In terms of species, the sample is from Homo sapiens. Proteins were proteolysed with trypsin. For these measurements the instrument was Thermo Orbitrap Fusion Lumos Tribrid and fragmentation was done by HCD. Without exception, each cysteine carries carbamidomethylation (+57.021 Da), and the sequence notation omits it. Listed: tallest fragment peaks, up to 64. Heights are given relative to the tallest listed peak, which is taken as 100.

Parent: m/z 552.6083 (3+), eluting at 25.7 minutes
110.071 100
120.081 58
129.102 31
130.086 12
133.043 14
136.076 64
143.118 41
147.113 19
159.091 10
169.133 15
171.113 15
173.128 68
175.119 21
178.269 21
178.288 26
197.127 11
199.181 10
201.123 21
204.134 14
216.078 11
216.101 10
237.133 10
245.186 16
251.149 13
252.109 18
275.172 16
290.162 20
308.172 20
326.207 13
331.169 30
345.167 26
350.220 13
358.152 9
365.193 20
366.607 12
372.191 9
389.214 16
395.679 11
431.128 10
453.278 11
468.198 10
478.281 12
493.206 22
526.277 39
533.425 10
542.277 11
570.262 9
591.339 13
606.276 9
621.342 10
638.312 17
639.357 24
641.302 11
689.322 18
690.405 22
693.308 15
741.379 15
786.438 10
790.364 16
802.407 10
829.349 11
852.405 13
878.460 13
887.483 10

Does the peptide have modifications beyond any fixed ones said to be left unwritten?
The answer is no.

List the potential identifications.
  GLHGICMTFLHNAGK [0.99]

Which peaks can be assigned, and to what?
110.071 -> H immonium, 120.081 -> F immonium, 129.102 -> y1-H2O, 130.086 -> y1-NH3, 133.043 -> C(cam) immonium, 143.118 -> a2, 147.113 -> y1, 171.113 -> b2, 204.134 -> y2, 275.172 -> y3, 290.162 -> b3-H2O, 308.172 -> b3, 365.193 -> b4, 372.191 -> y4-NH3, 389.214 -> y4, 478.281 -> b5, 526.277 -> y5, 638.312 -> b6, 639.357 -> y6, 786.438 -> y7, 887.483 -> y8

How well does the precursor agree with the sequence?
Calculated m/z: 552.6097; error: -2.5 ppm.

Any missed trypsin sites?
It has none.

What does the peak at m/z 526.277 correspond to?
The signal at m/z 526.277 corresponds to y5, namely the last 5 residues (HNAGK), charge 1+.